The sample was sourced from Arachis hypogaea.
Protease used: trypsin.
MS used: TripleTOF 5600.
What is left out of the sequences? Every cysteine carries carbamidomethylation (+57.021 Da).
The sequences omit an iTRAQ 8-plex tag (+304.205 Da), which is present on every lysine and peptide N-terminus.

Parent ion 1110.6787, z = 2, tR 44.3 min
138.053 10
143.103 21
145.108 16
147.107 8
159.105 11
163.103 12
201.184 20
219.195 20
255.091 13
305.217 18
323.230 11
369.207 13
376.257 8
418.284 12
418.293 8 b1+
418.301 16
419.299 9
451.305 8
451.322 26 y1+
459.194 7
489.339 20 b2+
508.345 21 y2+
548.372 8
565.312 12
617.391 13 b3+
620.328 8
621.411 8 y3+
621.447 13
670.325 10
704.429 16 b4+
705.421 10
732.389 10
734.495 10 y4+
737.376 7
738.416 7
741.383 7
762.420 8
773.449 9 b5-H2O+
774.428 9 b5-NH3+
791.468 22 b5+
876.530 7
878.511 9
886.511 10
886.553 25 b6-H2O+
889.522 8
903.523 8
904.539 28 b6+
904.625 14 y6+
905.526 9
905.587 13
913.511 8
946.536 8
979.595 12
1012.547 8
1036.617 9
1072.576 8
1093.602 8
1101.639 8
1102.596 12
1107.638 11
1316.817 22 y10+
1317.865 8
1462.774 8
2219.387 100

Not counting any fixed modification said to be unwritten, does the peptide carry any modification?
No modifications to list.

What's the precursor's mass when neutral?
2219.343 Da, calculated as (m/z − 1.00728) × 2.

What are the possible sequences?
LAQSSLPSEVGLIIGK
Estimated probability: 0.99
Lower-ranked matches: none

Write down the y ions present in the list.
y1, y2, y3, y4, y6 and y10.

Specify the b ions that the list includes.
b1, b2, b3, b4, b5 and b6.

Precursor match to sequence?
Calculated m/z 1110.6748 implies an error of +3.5 ppm.